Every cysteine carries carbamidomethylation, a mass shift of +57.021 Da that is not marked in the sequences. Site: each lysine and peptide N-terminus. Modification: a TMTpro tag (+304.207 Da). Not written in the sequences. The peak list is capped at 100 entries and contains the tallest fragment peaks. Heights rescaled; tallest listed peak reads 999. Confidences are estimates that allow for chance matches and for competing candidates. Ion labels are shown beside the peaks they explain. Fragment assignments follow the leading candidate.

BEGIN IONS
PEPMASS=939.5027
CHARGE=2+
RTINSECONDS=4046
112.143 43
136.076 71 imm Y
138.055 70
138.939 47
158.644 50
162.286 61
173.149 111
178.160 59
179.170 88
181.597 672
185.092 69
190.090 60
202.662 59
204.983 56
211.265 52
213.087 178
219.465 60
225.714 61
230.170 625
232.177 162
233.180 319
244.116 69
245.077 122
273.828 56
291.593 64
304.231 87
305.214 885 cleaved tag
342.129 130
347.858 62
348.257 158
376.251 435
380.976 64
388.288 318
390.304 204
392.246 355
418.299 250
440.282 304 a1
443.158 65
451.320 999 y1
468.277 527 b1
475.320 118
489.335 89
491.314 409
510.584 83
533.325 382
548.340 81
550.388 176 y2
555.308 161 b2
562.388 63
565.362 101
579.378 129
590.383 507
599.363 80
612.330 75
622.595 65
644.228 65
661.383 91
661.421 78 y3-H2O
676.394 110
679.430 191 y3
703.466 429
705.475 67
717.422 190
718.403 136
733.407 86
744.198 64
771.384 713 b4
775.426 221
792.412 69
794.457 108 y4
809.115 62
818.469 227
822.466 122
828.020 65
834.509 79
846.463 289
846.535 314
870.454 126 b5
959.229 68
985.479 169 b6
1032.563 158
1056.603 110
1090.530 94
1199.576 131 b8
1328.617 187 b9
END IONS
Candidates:
#1 YSTDVS(fo)VDEVK, 90%
Chemical formula: C70[13C]14H134N14[15N]4O29; Theoretical neutral mass: 1876.9915 Da; Intensity explained: 31%; Cleavages seen: 9 of 10; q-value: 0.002; From protein: Glutamate dehydrogenase 1, mitochondrial (Glud1, P26443); Protein's organism: Mus musculus; Residues the ladder does not order: T3-D4

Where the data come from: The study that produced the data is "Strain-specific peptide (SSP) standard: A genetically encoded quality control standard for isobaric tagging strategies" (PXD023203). This sample is of Mus musculus origin. Sample details: material: liver; mixed channels: liver from 8 mouse strains (129S1/SvImJ, A/J, C57BL/6J, CAST/EiJ, NOD/ShiLtJ, NZO/HlLtJ, PWK/PhJ, WSB/EiJ). The sample was digested using trypsin. Acquisition: HCD on Orbitrap Eclipse.